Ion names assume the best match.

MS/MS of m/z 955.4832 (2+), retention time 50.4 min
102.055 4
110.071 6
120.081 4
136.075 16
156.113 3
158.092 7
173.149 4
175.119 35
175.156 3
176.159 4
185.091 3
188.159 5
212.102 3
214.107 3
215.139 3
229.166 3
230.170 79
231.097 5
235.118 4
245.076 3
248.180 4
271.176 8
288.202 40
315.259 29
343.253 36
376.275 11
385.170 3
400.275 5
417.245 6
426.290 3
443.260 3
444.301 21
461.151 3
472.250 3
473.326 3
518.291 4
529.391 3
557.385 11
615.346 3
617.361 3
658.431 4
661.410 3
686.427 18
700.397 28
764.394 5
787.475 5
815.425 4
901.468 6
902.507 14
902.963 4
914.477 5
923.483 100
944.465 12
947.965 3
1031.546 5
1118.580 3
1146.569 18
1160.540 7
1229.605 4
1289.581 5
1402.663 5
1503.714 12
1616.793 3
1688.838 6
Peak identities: y(1) +R 175.119, y(2) +I 288.202, y(3) +E 417.245, y(4) +T 518.291, y(5) +V 617.361, y(6) +M(+15.99) 764.394, b(1) +(+229.16)-I 343.253, b(2) +T 444.301, b(3) +L 557.385, b(4) +E 686.427, b(5) +T 787.475, b(6) +D 902.507, b(7) +E 1031.546, b(8) +D 1146.569, y(1)-NH3 158.092, y(2)-NH3 271.176, y(6)-CH4SO 700.397, y(7)-CH4SO 815.425, y(8)-CH4SO 944.465, y(10)-CH4SO 1160.540, y(11)-CH4SO 1289.581, y(12)-CH4SO 1402.663, y(13)-CH4SO 1503.714, b(2)-H2O 426.290, b(9)-CH4SO 1229.605, a(1) 315.259, a(3) 529.391, a(4) 658.431, a(8) 1118.580, parent-CH4SO²⁺ 923.483, internal TL 215.139, internal ET 231.097, internal DE 245.076, internal TDED 461.151, imm. E 102.055, cleaved tag 230.170
Possible identities:
#1 (+229.16)-ITLETDEDM(+15.99)VTEIR (prob. 99%)
Mods: a TMT 6/10/11-plex tag on the N-terminus and oxidation on M9
Chemical formula: C77[13C]4H137N18[15N]O31S
Calculated monoisotopic mass: 1908.9553 Da
Source protein: Splicing factor 3B subunit 3 (Sf3b3, Q921M3)
Position in protein: 313-326
Measured neutral mass: 1908.952 Da

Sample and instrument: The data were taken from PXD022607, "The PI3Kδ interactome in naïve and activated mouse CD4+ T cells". The sample was obtained from Mus musculus. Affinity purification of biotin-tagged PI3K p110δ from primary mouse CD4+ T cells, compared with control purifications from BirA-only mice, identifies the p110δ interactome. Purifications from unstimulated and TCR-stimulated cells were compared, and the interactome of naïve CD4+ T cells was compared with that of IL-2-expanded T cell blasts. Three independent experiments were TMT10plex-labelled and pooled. Recorded for this sample: material: CD4+ T cell blasts; extract: streptavidin affinity purification; mixed: p110δ-AviTag vs control pull-down, unstimulated vs TCR-stimulated. Digested with trypsin. Instrument: Q Exactive Plus, HCD.